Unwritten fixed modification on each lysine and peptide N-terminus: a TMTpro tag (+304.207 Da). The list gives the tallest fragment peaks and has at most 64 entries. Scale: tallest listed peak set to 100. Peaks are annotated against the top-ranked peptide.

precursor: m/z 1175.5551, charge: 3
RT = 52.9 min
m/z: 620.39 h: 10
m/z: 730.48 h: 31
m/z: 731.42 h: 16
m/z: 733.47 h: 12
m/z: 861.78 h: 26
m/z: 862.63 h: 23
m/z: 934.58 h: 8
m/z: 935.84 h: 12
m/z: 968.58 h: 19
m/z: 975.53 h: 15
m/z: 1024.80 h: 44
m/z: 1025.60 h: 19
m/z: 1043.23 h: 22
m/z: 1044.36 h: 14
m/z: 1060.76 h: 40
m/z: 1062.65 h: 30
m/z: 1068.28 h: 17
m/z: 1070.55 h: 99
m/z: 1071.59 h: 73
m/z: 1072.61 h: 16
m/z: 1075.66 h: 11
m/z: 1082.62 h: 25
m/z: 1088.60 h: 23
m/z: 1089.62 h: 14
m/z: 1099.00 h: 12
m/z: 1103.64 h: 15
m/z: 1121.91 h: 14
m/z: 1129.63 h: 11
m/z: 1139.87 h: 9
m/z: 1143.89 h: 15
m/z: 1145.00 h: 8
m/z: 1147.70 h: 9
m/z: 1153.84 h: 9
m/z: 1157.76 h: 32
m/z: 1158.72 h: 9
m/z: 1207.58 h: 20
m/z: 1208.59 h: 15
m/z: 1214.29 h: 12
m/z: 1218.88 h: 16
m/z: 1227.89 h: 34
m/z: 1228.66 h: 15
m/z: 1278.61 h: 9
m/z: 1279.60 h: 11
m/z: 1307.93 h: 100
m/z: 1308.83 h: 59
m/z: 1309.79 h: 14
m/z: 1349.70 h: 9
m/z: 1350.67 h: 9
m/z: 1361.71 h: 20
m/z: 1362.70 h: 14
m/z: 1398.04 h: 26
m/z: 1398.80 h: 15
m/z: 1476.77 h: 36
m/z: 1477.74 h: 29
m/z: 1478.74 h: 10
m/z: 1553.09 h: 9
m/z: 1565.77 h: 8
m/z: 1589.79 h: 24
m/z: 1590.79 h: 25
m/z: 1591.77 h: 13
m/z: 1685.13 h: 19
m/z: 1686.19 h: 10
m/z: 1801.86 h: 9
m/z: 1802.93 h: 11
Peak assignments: 730.48 y6, 1070.55 y9 +PQD, 1207.58 y10 +H, 1278.61 y11 +A, 1349.70 y12 +A, 1478.74 y13 +Q[Deamidated], 1565.77 y14 +S, 968.58 y18^2, 1024.80 y19^2 +L, 1082.62 y20^2 +D, 620.39 b3 +DEA, 733.47 b4 +L, 975.53 b6 +QN, 1361.71 b10, 1476.77 b11 +D, 1589.79 b12 +L, 1801.86 b14 +PD, 1227.89 b21^2, 1398.04 b24^2 +PQD, 1147.70 a8, 1088.60 b7 or b18^2, 731.42 y6 isotope, 1071.59 y9 isotope, 1208.59 y10 isotope, 1350.67 y12 isotope, 1362.70 b10 isotope, 1477.74 b11 isotope, 1590.79 b12 isotope, 1802.93 b14 isotope
Match: DEALQNISADDLPDSASQ[Deamidated]AAHPQDSAFSYR 60%; DEALQNISADDLPDSASQAAHPQ[Deamidated]DSAFSYR 30%
These differ only in where the modification sits.
Protein: GTPase-activating protein and VPS9 domain-containing protein 1 (GAPVD1, Q14C86); Residues: 1089-1118; Organism: Homo sapiens

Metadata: Derived from Homo sapiens. Sample details: strain: HEK293T; material: cultured cells; extract: AHA-labelled newly synthesized proteins, streptavidin enrichment. Protease for the digest: trypsin. Measured on Orbitrap Fusion Lumos (CID). MS2 resolution: low (0.5 m/z tolerance).